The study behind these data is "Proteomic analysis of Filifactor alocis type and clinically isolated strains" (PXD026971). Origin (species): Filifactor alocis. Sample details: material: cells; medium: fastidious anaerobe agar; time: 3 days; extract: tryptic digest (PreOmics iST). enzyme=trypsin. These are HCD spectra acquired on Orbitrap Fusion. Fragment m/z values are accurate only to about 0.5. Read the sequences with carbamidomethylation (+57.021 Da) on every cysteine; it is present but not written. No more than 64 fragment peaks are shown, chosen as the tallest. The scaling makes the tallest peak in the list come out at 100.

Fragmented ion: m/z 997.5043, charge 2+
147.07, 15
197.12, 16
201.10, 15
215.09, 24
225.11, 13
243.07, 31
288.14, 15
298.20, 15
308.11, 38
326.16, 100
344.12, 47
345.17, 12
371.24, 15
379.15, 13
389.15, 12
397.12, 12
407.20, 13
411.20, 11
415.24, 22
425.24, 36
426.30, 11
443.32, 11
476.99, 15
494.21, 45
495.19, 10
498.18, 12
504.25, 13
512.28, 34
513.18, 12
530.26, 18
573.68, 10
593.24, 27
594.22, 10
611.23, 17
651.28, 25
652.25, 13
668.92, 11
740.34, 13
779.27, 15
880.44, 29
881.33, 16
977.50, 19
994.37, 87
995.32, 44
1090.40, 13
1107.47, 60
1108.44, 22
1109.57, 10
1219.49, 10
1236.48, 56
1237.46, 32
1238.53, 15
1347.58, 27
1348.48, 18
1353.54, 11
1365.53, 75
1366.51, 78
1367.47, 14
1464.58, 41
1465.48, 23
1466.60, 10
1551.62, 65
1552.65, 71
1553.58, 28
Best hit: ELTVSVEEINTQFDELK
Chance of being right: 99%
Mods: none
Molecular formula: C87H140N20O33
Error: +2.4 ppm
Cleavages seen: 14 of 16
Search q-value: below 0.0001
Species: Filifactor alocis
Observed mass: 1992.994 Da
Order not shown by the fragments: E1-L2, E15-L16
Fragment annotation:
147.07,y1
389.15,y3
504.25,y4
651.28,y5
779.27,y6
880.44,y7
994.37,y8
498.18,y8²⁺
1107.47,y9
1236.48,y10
1365.53,y11
1464.58,y12
1551.62,y13
243.07,b2
344.12,b3
530.26,b5
1090.40,y9-NH3
1219.49,y10-NH3
1347.58,y11-H2O
225.11,b2-H2O
326.16,b3-H2O
425.24,b4-H2O
611.23,b6-H2O
740.34,b7-H2O
215.09,a2
415.24,a4
426.30,b4-H2O M+1
652.25,y5 M+1
881.33,y7 M+1
995.32,y8 M+1
1108.44,y9 M+1
1237.46,y10 M+1
1348.48,y11-H2O M+1
1366.51,y11 M+1
1465.48,y12 M+1
1552.65,y13 M+1